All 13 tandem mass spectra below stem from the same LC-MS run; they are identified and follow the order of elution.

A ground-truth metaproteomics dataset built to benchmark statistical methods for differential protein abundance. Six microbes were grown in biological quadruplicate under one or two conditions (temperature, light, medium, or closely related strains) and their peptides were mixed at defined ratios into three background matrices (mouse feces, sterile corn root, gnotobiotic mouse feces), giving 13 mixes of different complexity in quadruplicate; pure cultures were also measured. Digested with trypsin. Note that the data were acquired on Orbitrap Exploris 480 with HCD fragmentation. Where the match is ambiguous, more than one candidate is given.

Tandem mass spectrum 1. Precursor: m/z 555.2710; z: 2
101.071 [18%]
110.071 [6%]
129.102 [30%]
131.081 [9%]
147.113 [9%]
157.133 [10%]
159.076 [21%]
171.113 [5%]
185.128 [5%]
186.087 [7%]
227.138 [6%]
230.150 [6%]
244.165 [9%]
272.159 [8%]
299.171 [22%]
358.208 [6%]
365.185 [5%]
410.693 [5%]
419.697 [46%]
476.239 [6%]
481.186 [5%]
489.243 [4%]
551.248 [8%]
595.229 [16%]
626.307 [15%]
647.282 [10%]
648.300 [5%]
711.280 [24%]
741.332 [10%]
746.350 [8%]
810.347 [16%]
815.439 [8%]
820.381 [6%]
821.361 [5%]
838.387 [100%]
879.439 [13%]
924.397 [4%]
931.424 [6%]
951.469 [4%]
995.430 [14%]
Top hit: SAIPDHMNPK - 99%
Peak labels:
110.071,imm H
129.102,y1-18
131.081,a2
147.113,y1
157.133,internal AI-28
159.076,b2
185.128,internal AI
227.138,y2-17
244.165,y2
272.159,b3
358.208,y3
410.693,y7-18^2+
419.697,y7^2+
476.239,y8^2+
481.186,internal PDHM
489.243,y4
595.229,internal PDHMN
626.307,y5
741.332,y6
820.381,y7-18
821.361,y7-17
838.387,y7
951.469,y8
Probable co-eluting peptide: IGQVC(cam)ADAM(ox)K (2+), giving b2 171.113, b3 299.171, y3 365.185, y5 551.248, y6 711.280, y7 810.347, y9 995.430

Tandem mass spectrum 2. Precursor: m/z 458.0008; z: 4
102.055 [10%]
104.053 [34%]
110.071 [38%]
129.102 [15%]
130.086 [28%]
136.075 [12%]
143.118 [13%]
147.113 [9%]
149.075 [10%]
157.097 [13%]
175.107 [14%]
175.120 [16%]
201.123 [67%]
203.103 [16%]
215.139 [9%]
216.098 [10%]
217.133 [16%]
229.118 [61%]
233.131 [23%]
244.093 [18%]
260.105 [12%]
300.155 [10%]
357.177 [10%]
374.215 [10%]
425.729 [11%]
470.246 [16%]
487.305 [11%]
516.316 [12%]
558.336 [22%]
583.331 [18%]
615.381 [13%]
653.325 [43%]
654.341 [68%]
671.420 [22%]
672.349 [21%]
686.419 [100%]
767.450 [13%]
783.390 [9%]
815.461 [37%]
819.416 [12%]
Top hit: TTTTAHLAQHLALTGHR - 90%
Peak labels:
110.071,imm H
175.107,a2
175.120,y1
203.103,b2
470.246,y4
583.331,y5
767.450,y7
819.416,b16-17^2+
Probable co-eluting peptide: VEAVNAALK (2+), giving y1 147.113, b2 229.118, b3 300.155, y5 516.316, y6 615.381, y7 686.419, y8 815.461

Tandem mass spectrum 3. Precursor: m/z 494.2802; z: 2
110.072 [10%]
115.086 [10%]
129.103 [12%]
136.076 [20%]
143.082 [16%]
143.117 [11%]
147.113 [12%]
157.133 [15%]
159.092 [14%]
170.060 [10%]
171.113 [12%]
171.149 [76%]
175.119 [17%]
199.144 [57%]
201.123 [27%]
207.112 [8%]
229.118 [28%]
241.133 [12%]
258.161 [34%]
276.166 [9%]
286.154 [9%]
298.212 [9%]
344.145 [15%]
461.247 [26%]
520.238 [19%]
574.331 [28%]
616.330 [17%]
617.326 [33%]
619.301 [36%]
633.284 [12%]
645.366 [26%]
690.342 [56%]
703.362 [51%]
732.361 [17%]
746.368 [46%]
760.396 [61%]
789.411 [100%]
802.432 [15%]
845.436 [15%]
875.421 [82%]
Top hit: VVVAVDETR - 90%
Species: Rhizobium johnstonii
Peak labels:
171.149,a2
175.119,y1
199.144,b2
258.161,y2-18
276.166,y2
298.212,b3
344.145,internal VDE
520.238,y4
619.301,y5
690.342,y6
789.411,y7

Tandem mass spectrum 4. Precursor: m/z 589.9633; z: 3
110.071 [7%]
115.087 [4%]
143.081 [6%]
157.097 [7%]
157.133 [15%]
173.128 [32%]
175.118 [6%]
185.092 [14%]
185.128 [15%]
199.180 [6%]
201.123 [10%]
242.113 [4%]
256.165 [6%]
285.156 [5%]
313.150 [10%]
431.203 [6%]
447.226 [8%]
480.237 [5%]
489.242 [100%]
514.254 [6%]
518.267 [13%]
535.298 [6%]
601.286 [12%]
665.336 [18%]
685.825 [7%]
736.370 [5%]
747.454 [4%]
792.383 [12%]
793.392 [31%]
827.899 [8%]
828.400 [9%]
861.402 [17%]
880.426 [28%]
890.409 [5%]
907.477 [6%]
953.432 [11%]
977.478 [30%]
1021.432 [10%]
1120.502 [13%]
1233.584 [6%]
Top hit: LAAAAHIVC(cam)PYSHAMR - 99%
Peak labels:
110.071,imm H
157.133,a2
175.118,y1
185.128,b2
256.165,b3
285.156,internal AAAA
431.203,y7^2+
514.254,y4
535.298,b6
601.286,y5
685.825,y11^2+
747.454,b8
792.383,y14^2+
827.899,y15^2+
828.400,y15^2+ isotope
861.402,y7
907.477,b9
1021.432,y8
1120.502,y9
1233.584,y10
Probable co-eluting peptide: SLPSGAFASQGR (2+), giving b2 201.123, y5 518.267, y6 665.336, y7 736.370, y8 793.392, y9 880.426, y10 977.478

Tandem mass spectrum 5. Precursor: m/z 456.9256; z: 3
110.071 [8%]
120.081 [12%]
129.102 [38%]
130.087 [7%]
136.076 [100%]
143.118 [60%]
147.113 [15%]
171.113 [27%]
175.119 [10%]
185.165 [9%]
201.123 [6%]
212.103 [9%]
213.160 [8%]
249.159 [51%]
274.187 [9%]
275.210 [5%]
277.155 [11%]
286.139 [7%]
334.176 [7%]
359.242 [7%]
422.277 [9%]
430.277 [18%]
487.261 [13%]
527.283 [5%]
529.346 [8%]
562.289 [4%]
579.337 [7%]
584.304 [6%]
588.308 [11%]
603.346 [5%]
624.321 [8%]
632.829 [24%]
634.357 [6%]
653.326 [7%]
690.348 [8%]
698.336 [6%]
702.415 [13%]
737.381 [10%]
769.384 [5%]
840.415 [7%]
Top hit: TPDRVEAAVALAR - 99%
Peak labels:
171.113,a2
175.119,y1
286.139,a3
359.242,y3
430.277,y4
529.346,y5
634.357,y12^2+
698.336,b6
769.384,b7
840.415,b8
Probable co-eluting peptide: YLGLDPNSTKAEDFKK (4+), giving y1 147.113, y2 275.210, b2 277.155, b3 334.176, y3 422.277, b5 562.289, y6 737.381

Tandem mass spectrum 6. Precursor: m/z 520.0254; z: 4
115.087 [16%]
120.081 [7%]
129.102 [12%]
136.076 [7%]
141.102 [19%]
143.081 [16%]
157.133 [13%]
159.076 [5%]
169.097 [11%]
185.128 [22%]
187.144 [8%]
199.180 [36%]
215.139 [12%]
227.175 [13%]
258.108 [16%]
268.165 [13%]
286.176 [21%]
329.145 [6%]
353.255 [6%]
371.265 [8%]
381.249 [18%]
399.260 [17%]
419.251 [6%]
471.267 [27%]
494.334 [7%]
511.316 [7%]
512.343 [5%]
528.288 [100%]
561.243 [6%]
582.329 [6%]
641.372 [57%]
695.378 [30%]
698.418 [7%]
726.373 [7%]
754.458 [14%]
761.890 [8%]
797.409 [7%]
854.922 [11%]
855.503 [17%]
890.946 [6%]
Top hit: LLAADAAAEKLDQTDEFKK - 90%
Peak labels:
120.081,imm F
129.102,y1-18
199.180,a2
227.175,b2
726.373,y12^2+
761.890,y13^2+
797.409,y14^2+
854.922,y15^2+
Probable co-eluting peptide: LATLIGPAAGR (2+), giving b2 185.128, b3 286.176, b4 399.260, y5 471.267, b5 512.343, y6 528.288, y7 641.372, y8 754.458, y9 855.503

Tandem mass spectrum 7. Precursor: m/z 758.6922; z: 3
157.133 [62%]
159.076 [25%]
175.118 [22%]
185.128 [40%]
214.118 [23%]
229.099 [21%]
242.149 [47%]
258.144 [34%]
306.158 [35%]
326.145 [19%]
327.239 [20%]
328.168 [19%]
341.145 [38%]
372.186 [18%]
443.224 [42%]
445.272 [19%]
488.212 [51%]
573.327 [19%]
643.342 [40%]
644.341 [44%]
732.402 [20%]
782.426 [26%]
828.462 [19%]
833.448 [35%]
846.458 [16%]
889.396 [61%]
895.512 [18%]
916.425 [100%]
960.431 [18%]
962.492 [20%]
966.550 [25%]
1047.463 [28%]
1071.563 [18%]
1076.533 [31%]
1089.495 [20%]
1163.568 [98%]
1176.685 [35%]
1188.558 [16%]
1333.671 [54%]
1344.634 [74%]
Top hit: SAVNAPGGFEPSLSAPYAHDMR - 90%
Peak labels:
159.076,b2
175.118,y1
258.144,b3
306.158,y2
372.186,b4
443.224,b5
488.212,internal PGGFE
889.396,y7
916.425,y17^2+
960.431,y8
1047.463,y9
1344.634,y12
Probable co-eluting peptide: AIGLSNETTWGIQK (2+), giving b2 185.128, b3 242.149, y4 445.272, y6 732.402, y7 833.448, y8 962.492, y9 1076.533, y10 1163.568, y12 1333.671

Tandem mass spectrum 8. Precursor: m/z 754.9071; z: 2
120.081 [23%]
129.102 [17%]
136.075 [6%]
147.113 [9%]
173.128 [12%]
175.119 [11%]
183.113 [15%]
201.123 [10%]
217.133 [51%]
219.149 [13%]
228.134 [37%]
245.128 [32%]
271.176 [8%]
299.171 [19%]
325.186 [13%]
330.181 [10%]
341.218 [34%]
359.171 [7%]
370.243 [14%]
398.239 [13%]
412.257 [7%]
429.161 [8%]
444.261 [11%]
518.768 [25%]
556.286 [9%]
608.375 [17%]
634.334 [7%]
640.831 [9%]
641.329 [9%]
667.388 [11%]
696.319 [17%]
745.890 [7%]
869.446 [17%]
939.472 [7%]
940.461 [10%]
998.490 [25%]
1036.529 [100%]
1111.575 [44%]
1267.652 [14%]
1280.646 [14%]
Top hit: GALGVLESDHLLER - 99%
Peak labels:
175.119,y1
271.176,a4
299.171,b4
370.243,a5
398.239,b5
556.286,y9^2+
634.334,y11^2+
667.388,y5
869.446,y7
998.490,y8
1111.575,y9
1267.652,y11
Probable co-eluting peptide: LNPFPSEDPVAPPK (2+), giving y1 147.113, b2 228.134, b3 325.186, y3 341.218, y4 412.257, y6 608.375, y9 939.472, y10 1036.529, y12 1280.646

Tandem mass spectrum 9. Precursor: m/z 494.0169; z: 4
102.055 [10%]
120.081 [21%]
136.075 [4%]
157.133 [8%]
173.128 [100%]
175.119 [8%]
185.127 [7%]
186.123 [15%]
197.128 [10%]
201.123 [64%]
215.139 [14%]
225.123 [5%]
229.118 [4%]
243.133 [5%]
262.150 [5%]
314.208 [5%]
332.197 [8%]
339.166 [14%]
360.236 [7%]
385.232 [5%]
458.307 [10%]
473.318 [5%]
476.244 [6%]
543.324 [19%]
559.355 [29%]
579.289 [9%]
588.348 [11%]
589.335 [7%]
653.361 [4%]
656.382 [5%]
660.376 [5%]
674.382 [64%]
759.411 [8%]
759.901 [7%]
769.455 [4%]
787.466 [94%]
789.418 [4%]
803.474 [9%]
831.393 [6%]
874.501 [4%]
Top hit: ELNVPDIRDYAVDIGKR - 90%
Peak labels:
102.055,a1
136.075,imm Y
175.119,y1
215.139,a2
225.123,b2-18
243.133,b2
339.166,b3-18
360.236,y3
473.318,y4
588.348,y5
653.361,y11^2+
759.411,y13^2+
Probable co-eluting peptide: SLLDTGLIR (2+), giving b2 201.123, b3 314.208, y4 458.307, y5 559.355, y6 674.382, y7 787.466

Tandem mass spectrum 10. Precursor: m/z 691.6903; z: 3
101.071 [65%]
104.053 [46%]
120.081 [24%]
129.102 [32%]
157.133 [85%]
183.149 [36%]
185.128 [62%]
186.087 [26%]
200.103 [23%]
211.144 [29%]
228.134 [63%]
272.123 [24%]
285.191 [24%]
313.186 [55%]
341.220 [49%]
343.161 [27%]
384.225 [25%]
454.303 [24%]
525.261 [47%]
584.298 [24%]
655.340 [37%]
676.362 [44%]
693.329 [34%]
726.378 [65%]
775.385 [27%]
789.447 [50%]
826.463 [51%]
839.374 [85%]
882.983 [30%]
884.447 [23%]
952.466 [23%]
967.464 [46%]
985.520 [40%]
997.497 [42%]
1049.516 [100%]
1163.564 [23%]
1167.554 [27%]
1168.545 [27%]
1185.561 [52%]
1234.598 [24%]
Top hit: ALQAAEAAIANPLLDETSM(ox)K - 99%
Peak labels:
101.071,imm Q
104.053,imm M
129.102,y1-18
157.133,a2
183.149,internal PL-28
185.128,b2
186.087,internal AN
200.103,internal QA
211.144,internal PL
272.123,internal AAE
285.191,a3
313.186,b3
343.161,internal AAEA
384.225,b4
525.261,y9^2+
584.298,b6
655.340,b7
726.378,b8
775.385,y7-64
839.374,y7
952.466,y8
985.520,y9-64
1049.516,y9
1163.564,y10
1234.598,y11

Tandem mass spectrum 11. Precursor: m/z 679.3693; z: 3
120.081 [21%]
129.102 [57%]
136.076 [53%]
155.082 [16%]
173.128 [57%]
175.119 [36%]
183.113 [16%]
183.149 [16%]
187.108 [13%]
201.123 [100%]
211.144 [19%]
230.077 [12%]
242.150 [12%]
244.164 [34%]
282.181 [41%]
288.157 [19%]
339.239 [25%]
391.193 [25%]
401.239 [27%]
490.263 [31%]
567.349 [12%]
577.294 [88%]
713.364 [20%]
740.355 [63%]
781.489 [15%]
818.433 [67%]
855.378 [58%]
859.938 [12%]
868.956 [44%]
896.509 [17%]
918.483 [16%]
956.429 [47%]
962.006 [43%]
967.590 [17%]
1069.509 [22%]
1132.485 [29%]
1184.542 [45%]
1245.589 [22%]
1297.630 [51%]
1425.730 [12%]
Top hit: ISVTPLKLDLTDYSVTDR - 99%
Peak labels:
136.076,imm Y
173.128,a2
175.119,y1
183.113,b2-18
183.149,internal PL-28
187.108,internal SV
201.123,b2
211.144,internal PL
282.181,b3-18
288.157,internal SVT
339.239,internal PLK
391.193,y3
401.239,b4
490.263,y4
567.349,internal PLKLD
577.294,y5
713.364,y12^2+
740.355,y6
818.433,y14^2+
855.378,y7
868.956,y15^2+
918.483,y16^2+
956.429,y8
962.006,y17^2+
967.590,b9
1069.509,y9
1184.542,y10
1297.630,y11
1425.730,y12

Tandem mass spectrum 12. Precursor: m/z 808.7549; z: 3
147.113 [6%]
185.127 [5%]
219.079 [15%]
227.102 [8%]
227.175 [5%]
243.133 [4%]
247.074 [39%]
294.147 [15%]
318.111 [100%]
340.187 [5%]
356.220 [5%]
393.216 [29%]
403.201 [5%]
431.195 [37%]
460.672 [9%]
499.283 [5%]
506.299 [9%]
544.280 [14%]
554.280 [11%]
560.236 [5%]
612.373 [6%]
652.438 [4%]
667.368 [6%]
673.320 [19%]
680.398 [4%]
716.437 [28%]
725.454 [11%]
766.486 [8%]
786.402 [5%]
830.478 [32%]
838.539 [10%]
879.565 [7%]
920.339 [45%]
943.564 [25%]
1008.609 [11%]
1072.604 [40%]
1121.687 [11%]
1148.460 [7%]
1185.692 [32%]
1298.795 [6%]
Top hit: LASQVLLIPEIVDIPEEDC(cam)DR - 90%
Peak labels:
185.127,b2
460.672,y7^2+
499.283,b5
612.373,b6
725.454,b7
838.539,b8
920.339,y7
1148.460,y9
Probable co-eluting peptide: DMALLEINPLIVM(ox)K (2+), giving y1 147.113, b2 247.074, y2 294.147, b3 318.111, y3 393.216, b4 431.195, y4 506.299, b5 544.280, b6 673.320, y6 716.437, b7 786.402, y7 830.478, y8 943.564, y9 1072.604, y10 1185.692

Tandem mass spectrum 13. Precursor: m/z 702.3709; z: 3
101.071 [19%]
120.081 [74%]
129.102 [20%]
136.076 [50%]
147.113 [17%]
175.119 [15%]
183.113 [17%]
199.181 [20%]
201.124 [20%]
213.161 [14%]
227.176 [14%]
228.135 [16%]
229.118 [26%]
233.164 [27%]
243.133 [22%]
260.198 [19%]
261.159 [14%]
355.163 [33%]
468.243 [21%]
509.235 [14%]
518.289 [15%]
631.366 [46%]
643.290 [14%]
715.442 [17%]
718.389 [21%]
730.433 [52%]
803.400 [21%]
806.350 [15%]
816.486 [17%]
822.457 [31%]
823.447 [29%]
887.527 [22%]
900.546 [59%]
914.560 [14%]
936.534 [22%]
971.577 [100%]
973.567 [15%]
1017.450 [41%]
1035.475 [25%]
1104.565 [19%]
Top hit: LDGDLEYQTVAGLVLEELK - 99%
Peak labels:
101.071,imm Q
129.102,y1-18
136.076,imm Y
147.113,y1
201.124,a2
213.161,internal LV
228.135,internal VAG
229.118,b2
243.133,internal LE
260.198,y2
518.289,y4
631.366,y5
643.290,b6
730.433,y6
806.350,b7
900.546,y8
971.577,y9
1017.450,b9-18
1035.475,b9